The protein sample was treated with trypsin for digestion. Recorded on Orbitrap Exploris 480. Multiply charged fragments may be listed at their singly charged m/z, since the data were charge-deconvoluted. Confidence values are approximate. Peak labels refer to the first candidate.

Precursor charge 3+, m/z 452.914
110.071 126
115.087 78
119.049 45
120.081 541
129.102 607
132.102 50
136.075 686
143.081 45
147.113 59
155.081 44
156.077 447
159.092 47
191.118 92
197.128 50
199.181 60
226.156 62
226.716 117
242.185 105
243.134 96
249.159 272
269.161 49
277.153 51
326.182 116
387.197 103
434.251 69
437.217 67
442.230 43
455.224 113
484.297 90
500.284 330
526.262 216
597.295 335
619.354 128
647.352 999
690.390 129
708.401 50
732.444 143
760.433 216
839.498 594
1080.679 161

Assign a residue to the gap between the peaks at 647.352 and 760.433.
The match is leucine or isoleucine (L/I): gap 113.081, residue mass 113.084.

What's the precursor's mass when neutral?
Evaluating 3 × (m/z − 1.00728) gives 1355.720 Da.

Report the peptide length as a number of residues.
12 residues long.

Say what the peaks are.
156.077 is y_1, 269.161 is y_2, 326.182 is y_3, 455.224 is y_4, 526.262 is y_5, 597.295 is y_6, 387.197 is b_3, 500.284 is b_4, 647.352 is b_5, 760.433 is b_6, 437.217 is y_4-H2O, 619.354 is a_5, 732.444 is a_6, 115.087 is int AA-CO, 143.081 is int AA, 243.134 is int EL, 110.071 is imm H, 120.081 is imm F

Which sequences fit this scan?
RTELFIAAEGIH (0.99)